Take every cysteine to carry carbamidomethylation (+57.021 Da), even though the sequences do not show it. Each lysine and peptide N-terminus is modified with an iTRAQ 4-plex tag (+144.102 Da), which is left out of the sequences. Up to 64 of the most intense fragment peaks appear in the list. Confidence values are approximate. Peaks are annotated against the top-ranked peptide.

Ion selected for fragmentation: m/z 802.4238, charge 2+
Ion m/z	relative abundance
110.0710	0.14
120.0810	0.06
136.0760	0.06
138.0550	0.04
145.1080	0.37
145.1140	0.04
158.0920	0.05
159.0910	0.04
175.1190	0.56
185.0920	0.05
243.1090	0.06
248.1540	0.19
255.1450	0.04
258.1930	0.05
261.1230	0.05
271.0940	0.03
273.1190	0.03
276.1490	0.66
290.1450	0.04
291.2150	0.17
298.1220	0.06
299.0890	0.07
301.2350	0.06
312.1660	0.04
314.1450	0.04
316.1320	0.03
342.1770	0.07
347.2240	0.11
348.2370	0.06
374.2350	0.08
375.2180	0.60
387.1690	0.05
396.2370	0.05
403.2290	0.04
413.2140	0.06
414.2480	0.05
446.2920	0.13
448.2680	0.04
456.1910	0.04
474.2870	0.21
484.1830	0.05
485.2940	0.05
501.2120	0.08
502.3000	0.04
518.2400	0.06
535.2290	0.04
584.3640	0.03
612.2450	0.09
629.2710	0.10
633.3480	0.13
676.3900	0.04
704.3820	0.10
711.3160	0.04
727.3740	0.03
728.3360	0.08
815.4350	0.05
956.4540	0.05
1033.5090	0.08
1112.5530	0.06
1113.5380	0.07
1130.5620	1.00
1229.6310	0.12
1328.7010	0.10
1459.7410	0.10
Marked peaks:
* 175.1190 = y1 +R
* 290.1450 = y2 +D
* 403.2290 = y3 +I
* 502.3000 = y4 +V
* 815.4350 = y7 +ANQ
* 1033.5090 = y9 +SM
* 1130.5620 = y10 +P
* 1229.6310 = y11 +V
* 1328.7010 = y12 +V
* 276.1490 = b1 +M
* 375.2180 = b2 +V
* 474.2870 = b3 +V
* 158.0920 = y1-NH3
* 273.1190 = y2-NH3
* 727.3740 = y6-NH3
* 1112.5530 = y10-H2O
* 1113.5380 = y10-NH3
* 248.1540 = a1
* 347.2240 = a2
* 446.2920 = a3
* 185.0920 = internal-PS
* 243.1090 = internal-NQ
* 298.1220 = internal-PSM-H2O
* 314.1450 = internal-ANQ
* 316.1320 = internal-PSM
* 342.1770 = internal-NQV
* 387.1690 = internal-PSMA
* 413.2140 = internal-ANQV
* 501.2120 = internal-PSMAN
* 629.2710 = internal-PSMANQ
* 145.1080 = tag ion
Potential peptides:
- MVVPSMANQVIDR	0.99
Modifications: only the fixed ones | Calculated monoisotopic mass: 1602.8344 Da | Precursor mass error: -0.8 ppm | Intensity explained: 72% | Backbone bonds with an ion: 9 of 12 | Protein's organism: Mus musculus | Precursor neutral mass: 1602.833 Da | Order not fixed by the main ion series: S5-M6, A7-Q9

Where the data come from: organism=Mus musculus. Proteins were digested with trypsin. The instrument was Q Exactive.